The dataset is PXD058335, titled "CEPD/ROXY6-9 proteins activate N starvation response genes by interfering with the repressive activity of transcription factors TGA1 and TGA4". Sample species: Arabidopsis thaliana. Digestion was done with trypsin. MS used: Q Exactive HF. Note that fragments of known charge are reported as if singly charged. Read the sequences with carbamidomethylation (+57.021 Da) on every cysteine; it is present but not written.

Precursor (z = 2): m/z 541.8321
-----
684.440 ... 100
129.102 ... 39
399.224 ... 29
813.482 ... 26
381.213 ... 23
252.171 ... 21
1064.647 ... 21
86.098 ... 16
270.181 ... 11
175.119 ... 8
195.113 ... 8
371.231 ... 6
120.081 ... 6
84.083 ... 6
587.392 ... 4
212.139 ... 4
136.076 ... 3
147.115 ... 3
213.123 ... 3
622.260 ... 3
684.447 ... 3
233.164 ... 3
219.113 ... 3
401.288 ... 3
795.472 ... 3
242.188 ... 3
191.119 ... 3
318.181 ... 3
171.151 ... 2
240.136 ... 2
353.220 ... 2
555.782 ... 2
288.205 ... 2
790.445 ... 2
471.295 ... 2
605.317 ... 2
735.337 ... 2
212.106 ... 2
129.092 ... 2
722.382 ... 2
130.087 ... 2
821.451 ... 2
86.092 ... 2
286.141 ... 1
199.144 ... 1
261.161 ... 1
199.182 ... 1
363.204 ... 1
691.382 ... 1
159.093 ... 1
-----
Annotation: 175.12 -> y1 | 288.21 -> y2 | 401.29 -> y3 | 587.39 -> y5 | 684.44 -> y6 | 813.48 -> y7 | 471.30 -> y8++ | 270.18 -> b2 | 399.22 -> b3 | 795.47 -> b7 | 252.17 -> b2-H2O | 381.21 -> b3-H2O | 242.19 -> a2 | 371.23 -> a3 | 86.10 -> Imm-L/I
Hits:
1. [Formyl]-LKEPSVLLR: high, 85%
Formula: C49H87N13O14
Calculated monoisotopic mass: 1081.6495 Da
Precursor error: +0.1 ppm
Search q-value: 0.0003
Observed mass: 1081.650 Da
Order taken from the database: S5-V6